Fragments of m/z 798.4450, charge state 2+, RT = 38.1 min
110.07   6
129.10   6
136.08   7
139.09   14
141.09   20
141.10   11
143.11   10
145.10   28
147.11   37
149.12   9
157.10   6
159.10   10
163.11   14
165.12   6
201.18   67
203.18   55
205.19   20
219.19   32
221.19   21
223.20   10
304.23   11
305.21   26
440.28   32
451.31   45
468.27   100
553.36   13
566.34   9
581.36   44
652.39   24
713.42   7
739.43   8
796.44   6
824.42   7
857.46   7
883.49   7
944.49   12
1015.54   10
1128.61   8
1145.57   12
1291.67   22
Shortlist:
- [+304.2054]-YLASGSFDK[+304.2054]	almost certain, 99%
Modifications: an iTRAQ 8-plex tag on the N-terminus and an iTRAQ 8-plex tag on K9
Monoisotopic mass: 1594.8816 Da
Precursor error: -3.9 ppm
Matched intensity: 47%
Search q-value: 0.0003
Residues whose order the peaks leave open: none
Labelled peaks:
110.07   6 "n/a"
129.10   6 "n/a"
136.08   7 "immonium Y"
139.09   14 "n/a"
141.09   20 "n/a"
141.10   11 "n/a"
143.11   10 "n/a"
145.10   28 "n/a"
147.11   37 "n/a"
149.12   9 "n/a"
157.10   6 "n/a"
159.10   10 "n/a"
163.11   14 "n/a"
165.12   6 "n/a"
201.18   67 "n/a"
203.18   55 "n/a"
205.19   20 "n/a"
219.19   32 "n/a"
221.19   21 "n/a"
223.20   10 "n/a"
304.23   11 "n/a"
305.21   26 "tag ion"
440.28   32 "a1"
451.31   45 "y1"
468.27   100 "b1"
553.36   13 "a2"
566.34   9 "y2"
581.36   44 "b2"
652.39   24 "b3"
713.42   7 "y3"
739.43   8 "b4"
796.44   6 "b5"
824.42   7 "n/a"
857.46   7 "y5"
883.49   7 "b6"
944.49   12 "y6"
1015.54   10 "y7"
1128.61   8 "y8"
1145.57   12 "b8"
1291.67   22 "n/a"

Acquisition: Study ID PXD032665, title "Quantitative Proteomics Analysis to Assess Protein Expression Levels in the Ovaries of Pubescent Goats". The sample is from Capra hircus. Sample conditions: strain: Anhui white goat; material: ovary; itraq mix: prepubertal and pubertal ovaries. The proteins were cleaved with trypsin. Spectra were acquired on Q Exactive HF.